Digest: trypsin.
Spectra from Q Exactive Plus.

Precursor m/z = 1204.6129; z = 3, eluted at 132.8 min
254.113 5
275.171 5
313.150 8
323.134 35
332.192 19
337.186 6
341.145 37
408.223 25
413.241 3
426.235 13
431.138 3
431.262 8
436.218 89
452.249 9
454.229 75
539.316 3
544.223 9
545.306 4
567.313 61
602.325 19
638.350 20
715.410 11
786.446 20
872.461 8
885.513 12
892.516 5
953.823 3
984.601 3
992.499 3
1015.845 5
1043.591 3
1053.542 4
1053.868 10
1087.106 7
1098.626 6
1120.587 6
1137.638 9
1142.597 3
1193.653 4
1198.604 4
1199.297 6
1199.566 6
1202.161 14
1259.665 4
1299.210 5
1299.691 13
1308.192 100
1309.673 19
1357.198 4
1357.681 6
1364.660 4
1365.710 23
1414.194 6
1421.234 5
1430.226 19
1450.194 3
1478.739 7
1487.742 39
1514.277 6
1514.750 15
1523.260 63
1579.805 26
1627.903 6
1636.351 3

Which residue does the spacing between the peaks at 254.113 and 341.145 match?
The interval measures 87.032 and matches serine (S), residue mass 87.032.

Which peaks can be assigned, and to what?
1308.192  y26^2
436.218  b5-18
454.229  b5
1523.260  y30^2
567.313  b6
1487.742  y29^2
341.145  b4
323.134  b4-18
1579.805  y31^2
1365.710  y27^2
638.350  b7
786.446  y9
332.192  y4
602.325  y7
1430.226  y28^2
1514.750  y30-17^2
1202.161  y24^2
426.235  a5
885.513  y10
715.410  y8
1137.638  y23^2
431.262  y5
313.150  a4
1087.106  y22^2
1478.739  y29-18^2
1627.903  y17
1098.626  y12
1421.234  y28-18^2
254.113  b3
892.516  y18^2
275.171  y3
1357.198  y27-17^2
545.306  y6
1259.665  y25^2
1198.604  prec-18^3
431.138  internal ADED
539.316  a6
1043.591  y21^2
413.241  internal LLAD
1636.351  y32^2

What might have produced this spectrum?
1) [Gln->pyro-Glu]-QAASLLADEDPDETSSSKRPATFLNVVALGNVGAGK	very high, 99%

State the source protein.
Dynamin-2A (DRP2A, Q9SE83), residues 16 to 51; the same sequence is also encoded elsewhere (other genes: 3).

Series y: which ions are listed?
y3, y4, y5, y6, y7, y8, y9, y10, y12, y17, y18, y21, y22, y23, y24, y25, y26, y27, y28, y29, y30, y31 and y32.

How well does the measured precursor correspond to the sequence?
Calculation gives m/z 1204.6111, hence an error of +1.5 ppm.